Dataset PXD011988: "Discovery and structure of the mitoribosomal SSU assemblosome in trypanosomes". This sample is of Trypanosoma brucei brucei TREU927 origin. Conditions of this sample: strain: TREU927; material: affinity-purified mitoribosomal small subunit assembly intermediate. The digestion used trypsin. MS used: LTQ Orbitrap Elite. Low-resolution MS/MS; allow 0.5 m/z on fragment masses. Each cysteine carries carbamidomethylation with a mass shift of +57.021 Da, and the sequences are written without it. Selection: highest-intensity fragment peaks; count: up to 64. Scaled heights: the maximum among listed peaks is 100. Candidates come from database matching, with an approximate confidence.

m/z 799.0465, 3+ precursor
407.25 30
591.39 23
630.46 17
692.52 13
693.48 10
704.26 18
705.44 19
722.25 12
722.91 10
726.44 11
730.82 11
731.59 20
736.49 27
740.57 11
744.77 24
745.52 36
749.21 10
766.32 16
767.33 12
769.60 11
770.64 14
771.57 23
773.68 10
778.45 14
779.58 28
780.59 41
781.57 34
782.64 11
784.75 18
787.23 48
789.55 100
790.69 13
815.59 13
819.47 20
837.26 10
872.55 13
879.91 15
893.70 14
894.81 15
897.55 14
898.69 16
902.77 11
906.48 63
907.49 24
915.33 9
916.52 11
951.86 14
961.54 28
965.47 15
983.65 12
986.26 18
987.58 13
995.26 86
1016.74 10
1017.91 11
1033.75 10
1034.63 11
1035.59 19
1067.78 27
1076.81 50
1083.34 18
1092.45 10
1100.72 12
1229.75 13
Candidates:
1. REEGEIAGSLWAMDGGELSYPK (confidence 0.90)
PTMs: none
Chemical formula: C104H159N27O36S
Explained intensity: 18%
Backbone bonds with an ion: 6 of 21
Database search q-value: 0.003
Protein match: PROP1-like PPR domain-containing protein (TB927.1.2990, Q4GYS4)
Protein's organism: Trypanosoma brucei
Neutral mass: 2394.118 Da
Residues the ladder does not order: R1-M13, L18-S19, P21-K22
Fragment assignments: 407.25 [y3], 736.49 [y6], 773.68 [b14 2+], 894.81 [b17 2+], 965.47 [y9], 995.26 [b19 2+], 1076.81 [b20 2+]